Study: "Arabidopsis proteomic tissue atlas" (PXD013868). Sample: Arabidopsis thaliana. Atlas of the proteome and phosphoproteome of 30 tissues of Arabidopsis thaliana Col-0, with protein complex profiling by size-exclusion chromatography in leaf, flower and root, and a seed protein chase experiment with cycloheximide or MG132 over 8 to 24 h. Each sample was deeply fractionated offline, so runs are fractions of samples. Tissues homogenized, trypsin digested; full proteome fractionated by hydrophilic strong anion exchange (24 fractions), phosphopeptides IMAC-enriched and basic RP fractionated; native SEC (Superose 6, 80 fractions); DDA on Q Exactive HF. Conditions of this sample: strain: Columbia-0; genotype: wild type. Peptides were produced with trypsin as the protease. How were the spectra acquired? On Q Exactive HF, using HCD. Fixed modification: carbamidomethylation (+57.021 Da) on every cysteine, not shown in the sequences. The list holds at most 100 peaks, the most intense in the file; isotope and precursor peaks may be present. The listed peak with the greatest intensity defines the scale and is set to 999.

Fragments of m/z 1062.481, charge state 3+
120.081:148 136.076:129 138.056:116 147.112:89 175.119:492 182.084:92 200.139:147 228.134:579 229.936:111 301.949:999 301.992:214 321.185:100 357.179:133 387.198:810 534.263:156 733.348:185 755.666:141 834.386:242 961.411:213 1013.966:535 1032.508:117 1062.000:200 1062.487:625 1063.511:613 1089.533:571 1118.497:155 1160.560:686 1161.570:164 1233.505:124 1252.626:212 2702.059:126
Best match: KMEACITPYPETSSSDEVAGGELQAFPDR
Match confidence: 90%
Next best: n/a
Molecular formula: C135H209N35O50S2; Cleavages seen: 8 of 28; Protein's organism: Arabidopsis thaliana; Residues whose order the peaks leave open: K1-I6, P8-V18, G21-A25, P27-D28
Ion assignments: 120.08 -> F immonium | 136.08 -> Y immonium | 175.12 -> y1 | 228.13 -> internal VAG | 357.18 -> internal EVAG | 387.20 -> y3 | 534.26 -> y4 | 733.35 -> b6 | 834.39 -> b7 | 1032.51 -> y9 | 1062.49 -> parent+++ | 1089.53 -> y10 | 1160.56 -> y11 | 1161.57 -> y11 iso1